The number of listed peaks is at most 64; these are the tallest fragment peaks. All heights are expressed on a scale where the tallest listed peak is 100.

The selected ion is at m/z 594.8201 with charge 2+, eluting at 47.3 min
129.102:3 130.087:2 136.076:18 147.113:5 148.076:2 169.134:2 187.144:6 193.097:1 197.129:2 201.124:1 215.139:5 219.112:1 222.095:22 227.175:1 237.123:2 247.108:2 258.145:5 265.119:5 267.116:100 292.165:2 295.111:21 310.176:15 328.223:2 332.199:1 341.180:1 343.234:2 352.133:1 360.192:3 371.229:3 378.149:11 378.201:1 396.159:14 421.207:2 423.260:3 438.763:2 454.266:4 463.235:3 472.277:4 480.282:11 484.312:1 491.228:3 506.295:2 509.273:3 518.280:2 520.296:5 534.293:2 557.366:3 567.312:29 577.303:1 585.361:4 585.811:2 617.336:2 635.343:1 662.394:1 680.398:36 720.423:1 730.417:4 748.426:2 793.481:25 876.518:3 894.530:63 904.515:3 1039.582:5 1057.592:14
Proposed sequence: MYTLLSGLYK [confident]
Elemental formula: C56H89N11O15S | Theoretical neutral mass: 1187.6260 Da | Precursor mass error: -0.3 ppm | Intensity explained: 85% | Neutral mass: 1187.626 Da | Stretches of unproven order: none
Annotated peaks:
- y1 +K, 147.113
- y2 +Y, 310.176
- y3 +L, 423.260
- y4 +G, 480.282
- y5 +S, 567.312
- y6 +L, 680.398
- y7 +L, 793.481
- y8 +T, 894.530
- y9 +Y, 1057.592
- b2 +MY, 295.111
- b3 +T, 396.159
- y1-H2O, 129.102
- y1-NH3, 130.087
- y2-H2O, 292.165
- y6-H2O, 662.394
- y8-H2O, 876.518
- y8-H2O++, 438.763
- y9-H2O, 1039.582
- y9-H2O++, 520.296
- b3-H2O, 378.149
- b4-H2O, 491.228
- a2, 267.116
- p-H2O++, 585.811
- int TL-CO, 187.144
- int TL-H2O, 197.129
- int LS, 201.124
- int TL, 215.139
- int LL, 227.175
- int YT-CO, 237.123
- int YT-H2O, 247.108
- int LSG, 258.145
- int YT, 265.119
- int TLL, 328.223
- int YTL-H2O, 360.192
- int LLSG, 371.229
- int YTL, 378.201
- int SGLY, 421.207
- imm Y, 136.076

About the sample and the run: The sample: run type: standard. Fragmentation technique: HCD. The sample consists of synthetic peptides.